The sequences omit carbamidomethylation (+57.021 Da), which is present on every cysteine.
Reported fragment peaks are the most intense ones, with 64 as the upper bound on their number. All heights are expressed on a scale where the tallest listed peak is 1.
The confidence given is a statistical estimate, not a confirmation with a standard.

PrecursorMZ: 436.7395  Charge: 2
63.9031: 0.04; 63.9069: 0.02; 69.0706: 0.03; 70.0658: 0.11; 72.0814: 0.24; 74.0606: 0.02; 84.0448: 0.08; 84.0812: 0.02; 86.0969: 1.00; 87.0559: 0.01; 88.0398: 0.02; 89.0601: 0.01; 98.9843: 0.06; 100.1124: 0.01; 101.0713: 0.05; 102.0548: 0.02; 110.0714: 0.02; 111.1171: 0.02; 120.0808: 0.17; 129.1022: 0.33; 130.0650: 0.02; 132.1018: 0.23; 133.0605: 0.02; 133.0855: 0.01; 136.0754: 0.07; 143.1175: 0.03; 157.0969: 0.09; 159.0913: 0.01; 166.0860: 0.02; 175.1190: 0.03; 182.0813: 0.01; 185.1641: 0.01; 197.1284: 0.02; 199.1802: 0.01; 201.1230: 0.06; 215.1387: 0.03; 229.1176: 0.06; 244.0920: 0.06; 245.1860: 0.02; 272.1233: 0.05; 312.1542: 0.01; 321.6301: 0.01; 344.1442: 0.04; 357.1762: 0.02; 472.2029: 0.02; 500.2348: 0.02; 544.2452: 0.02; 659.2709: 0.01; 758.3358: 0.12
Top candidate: GVDLDQLL
Certainty: about even
What each peak is: imm. L/I 86.10 | a2 129.10 | imm. V 72.08 | y1 132.10 | b2 157.10 | imm. Q-NH3 84.04 | int DL 229.12 | int DL-CO 201.12 | int DQ 244.09 | b3 272.12 | imm. Q 101.07 | int DLD 344.14 | int LDQ 357.18 | b5 500.23 | int DLDQ 472.20 | y2 245.19 | imm. D 88.04

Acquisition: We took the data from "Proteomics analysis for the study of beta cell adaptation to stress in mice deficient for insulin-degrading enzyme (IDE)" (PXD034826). Origin (species): Mus musculus. The peptides come from proteins digested with trypsin. Acquisition was done on timsTOF. The peak lists were processed by MaxQuant, which moves fragments of known charge to their 1+ m/z.